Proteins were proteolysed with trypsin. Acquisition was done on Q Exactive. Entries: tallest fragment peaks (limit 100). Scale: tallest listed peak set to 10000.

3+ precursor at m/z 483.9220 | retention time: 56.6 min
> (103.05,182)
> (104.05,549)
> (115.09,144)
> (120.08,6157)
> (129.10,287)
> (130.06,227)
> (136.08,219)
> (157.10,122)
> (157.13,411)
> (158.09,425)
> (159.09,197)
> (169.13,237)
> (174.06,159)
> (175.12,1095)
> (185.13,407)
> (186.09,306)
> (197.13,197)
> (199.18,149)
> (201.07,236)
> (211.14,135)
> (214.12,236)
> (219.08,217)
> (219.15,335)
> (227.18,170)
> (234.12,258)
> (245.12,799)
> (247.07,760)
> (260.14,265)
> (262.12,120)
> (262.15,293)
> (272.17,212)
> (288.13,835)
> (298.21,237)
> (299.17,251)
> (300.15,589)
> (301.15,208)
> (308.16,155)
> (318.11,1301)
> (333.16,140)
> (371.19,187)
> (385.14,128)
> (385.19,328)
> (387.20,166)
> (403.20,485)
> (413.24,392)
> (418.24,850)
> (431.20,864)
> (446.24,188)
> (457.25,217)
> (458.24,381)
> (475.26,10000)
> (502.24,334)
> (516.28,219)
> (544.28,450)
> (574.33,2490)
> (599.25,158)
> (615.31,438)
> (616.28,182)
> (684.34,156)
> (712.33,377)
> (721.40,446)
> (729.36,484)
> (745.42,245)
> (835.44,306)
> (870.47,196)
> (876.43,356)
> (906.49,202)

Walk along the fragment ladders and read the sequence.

The 3+ precursor ion, m/z 483.9220, has neutral mass 1448.744 Da.

The y-ion series, read from the C-terminus, with a start of 19.018 (water plus a proton):
y1 175.12: +156.10 = R
y2 262.15: +87.03 = S
y? 418.24: +156.09 = a gap that may be R, or G + V (this step gives no order)
y? 475.26: +57.02 = G
y? 574.33: +99.07 = V
y? 721.40: +147.07 = F
y? 835.44: +114.04 = N
y? 906.49: +71.05 = A
Last y ion to MH+: 543.26 = a gap, not read here

We read the b series from the N-terminus, starting from a proton (1.007):
b2 247.07: +246.06 = a gap that may be D + M (this step gives no order)
b3 318.11: +71.04 = A
b4 431.20: +113.09 = L/I
b5 544.28: +113.08 = L/I
b6 615.31: +71.03 = A
b7 729.36: +114.05 = N
b8 876.43: +147.07 = F

Together the steps give <gap 246.06>ALLANFVG<gap 156.09>SR, with each open stretch written as its mass. L is written for L/I.

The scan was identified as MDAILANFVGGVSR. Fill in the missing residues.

MD accounts for the 246.06 gap (calc. 246.067).
GV accounts for the 156.09 gap (calc. 156.090).
Whole peptide: calculated 1448.745 Da, measured 1448.744.

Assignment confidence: 99%
Fragment assignments:
- 475.26: y_5
- 120.08: immonium F
- 574.33: y_6
- 318.11: b_3
- 175.12: y_1
- 431.20: b_4
- 418.24: y_4
- 245.12: y_2-NH3
- 247.07: b_2
- 300.15: int(DAI)
- 104.05: immonium M
- 403.20: a_4
- 729.36: b_7
- 544.28: b_5
- 721.40: y_7
- 615.31: b_6
- 158.09: y_1-NH3
- 157.13: int(AI-CO)
- 185.13: int(AI)
- 413.24: int(DAIL)
- 458.24: y_5-NH3
- 712.33: b_7-NH3
- 876.43: b_8
- 835.44: y_8
- 186.09: int(AN)
- 262.15: y_2
- 129.10: int(VG-CO)
- 234.12: int(NF-CO)
- 299.17: int(LAN)
- 298.21: int(AIL)
- 214.12: int(VGG)
- 516.28: a_5
- 219.08: a_2
- 457.25: y_5-H2O
- 301.15: int(GGVS)
- 906.49: y_9
- 446.24: int(LANF)
- 227.18: int(IL)
- 199.18: int(IL-CO)
- 333.16: int(ANF)
- 157.10: int(VG)
- 262.12: int(NF)